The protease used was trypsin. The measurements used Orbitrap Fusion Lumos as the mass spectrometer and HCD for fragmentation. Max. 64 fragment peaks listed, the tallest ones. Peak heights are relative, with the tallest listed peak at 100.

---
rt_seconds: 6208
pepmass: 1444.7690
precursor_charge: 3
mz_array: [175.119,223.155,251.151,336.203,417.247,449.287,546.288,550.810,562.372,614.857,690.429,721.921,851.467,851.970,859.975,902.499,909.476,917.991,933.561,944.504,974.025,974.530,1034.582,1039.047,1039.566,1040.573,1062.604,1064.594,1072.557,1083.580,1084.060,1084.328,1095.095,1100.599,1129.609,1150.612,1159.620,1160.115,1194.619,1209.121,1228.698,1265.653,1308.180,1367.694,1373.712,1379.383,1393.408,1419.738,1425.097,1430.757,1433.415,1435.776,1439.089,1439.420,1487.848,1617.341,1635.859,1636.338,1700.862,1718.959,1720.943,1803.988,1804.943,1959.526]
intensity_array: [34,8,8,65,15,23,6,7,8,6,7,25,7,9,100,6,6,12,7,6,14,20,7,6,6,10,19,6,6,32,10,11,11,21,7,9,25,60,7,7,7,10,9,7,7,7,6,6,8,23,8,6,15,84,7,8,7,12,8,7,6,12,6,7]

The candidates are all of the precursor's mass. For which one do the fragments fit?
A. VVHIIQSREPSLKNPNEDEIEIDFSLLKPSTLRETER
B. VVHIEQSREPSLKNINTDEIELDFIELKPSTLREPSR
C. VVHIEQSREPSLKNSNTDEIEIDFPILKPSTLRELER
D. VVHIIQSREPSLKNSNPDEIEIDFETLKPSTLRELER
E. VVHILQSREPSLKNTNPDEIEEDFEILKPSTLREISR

It is D, VVHIIQSREPSLKNSNPDEIEIDFETLKPSTLRELER. Matched b and y ions by option: 10 for A, 3 for B, 9 for C, 22 for D and 12 for E.

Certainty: 99%
Peaks accounted for: [(175.119, "y(1)+"), (223.155, "HI-CO internal"), (251.151, "HI internal"), (336.203, "b(3)+"), (417.247, "y(3)+"), (449.287, "b(4)+"), (546.288, "y(4)+"), (550.810, "y(9)++"), (562.372, "b(5)+"), (614.857, "y(10)++"), (690.429, "b(6)+"), (721.921, "y(12)++"), (851.467, "y(14)-NH3++"), (851.970, "y(14)-NH3++ 13C"), (859.975, "y(14)++"), (933.561, "b(8)+"), (974.025, "y(16)++"), (974.530, "y(16)++ 13C"), (1062.604, "b(9)+"), (1072.557, "b(19)++"), (1083.580, "y(9)-NH3+"), (1095.095, "y(18)++"), (1100.599, "y(9)+"), (1150.612, "y(19)-H2O++"), (1159.620, "y(19)++"), (1160.115, "y(19)++ 13C"), (1228.698, "y(10)+"), (1265.653, "y(21)++"), (1439.089, "precursor-NH3+++"), (1635.859, "y(28)++"), (1718.959, "y(14)+")]